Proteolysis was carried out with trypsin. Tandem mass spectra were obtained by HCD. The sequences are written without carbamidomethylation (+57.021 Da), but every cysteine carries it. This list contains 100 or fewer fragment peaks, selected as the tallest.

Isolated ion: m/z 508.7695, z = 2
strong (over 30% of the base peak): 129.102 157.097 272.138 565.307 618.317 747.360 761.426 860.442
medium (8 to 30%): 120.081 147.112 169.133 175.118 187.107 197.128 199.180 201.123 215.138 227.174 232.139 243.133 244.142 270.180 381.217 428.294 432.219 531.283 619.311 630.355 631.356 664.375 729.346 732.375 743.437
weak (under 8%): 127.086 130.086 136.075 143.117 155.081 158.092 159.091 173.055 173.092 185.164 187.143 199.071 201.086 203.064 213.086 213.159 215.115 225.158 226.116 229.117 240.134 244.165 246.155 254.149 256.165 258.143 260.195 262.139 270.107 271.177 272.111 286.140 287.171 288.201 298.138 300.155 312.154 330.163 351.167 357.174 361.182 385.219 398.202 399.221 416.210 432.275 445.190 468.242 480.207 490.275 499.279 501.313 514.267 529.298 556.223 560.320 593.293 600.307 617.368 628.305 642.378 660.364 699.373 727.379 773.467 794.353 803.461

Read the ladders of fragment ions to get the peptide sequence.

The precursor, m/z 508.7695 with charge state 2+, has neutral mass 1015.524 Da.

y series from the C-terminal end, starting value H2O + H+ (19.018):
y1 175.118: +156.100 = R
y2 232.139: +57.021 = G
y3 361.182: +129.043 = E
y4 432.219: +71.037 = A
y5 531.283: +99.064 = V
y6 618.317: +87.034 = S
y7 747.360: +129.043 = E
y8 860.442: +113.082 = L/I
Remaining mass between the last y ion and MH+: 156.09 = perhaps R, or G + V (order unknown)

From the N-terminus, the b series, with one proton (1.007) as its origin:
b(n) 157.097: +156.090 = perhaps R, or G + V (order unknown)
b(n) 270.180: +113.083 = L/I
b(n) 399.221: +129.041 = E

Sequence with mass gaps: <156.090>LESVAEGR. I and L are not distinguished.

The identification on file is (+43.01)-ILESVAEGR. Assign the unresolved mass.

156.090 Da is (+43.01)-I, whose residues add up to 156.090.
Total: 1015.530 Da calculated, 1015.524 Da from the precursor.

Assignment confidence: very high
Peak identities: [(129.102, "a1"), (157.097, "b1"), (158.092, "y1-NH3"), (173.092, "internal AE-CO"), (175.118, "y1"), (187.107, "internal SV"), (201.086, "internal AE"), (215.115, "y2-NH3"), (215.138, "internal LE-CO"), (232.139, "y2"), (240.134, "internal SVA-H2O"), (243.133, "internal LE"), (258.143, "internal SVA"), (270.180, "b2"), (300.155, "internal VAE"), (312.154, "internal LES-H2O"), (330.163, "internal LES"), (357.174, "internal VAEG"), (361.182, "y3"), (399.221, "b3"), (432.219, "y4"), (468.242, "b4-H2O"), (531.283, "y5"), (600.307, "y6-H2O"), (618.317, "y6"), (729.346, "y7-H2O"), (747.360, "y7"), (860.442, "y8")]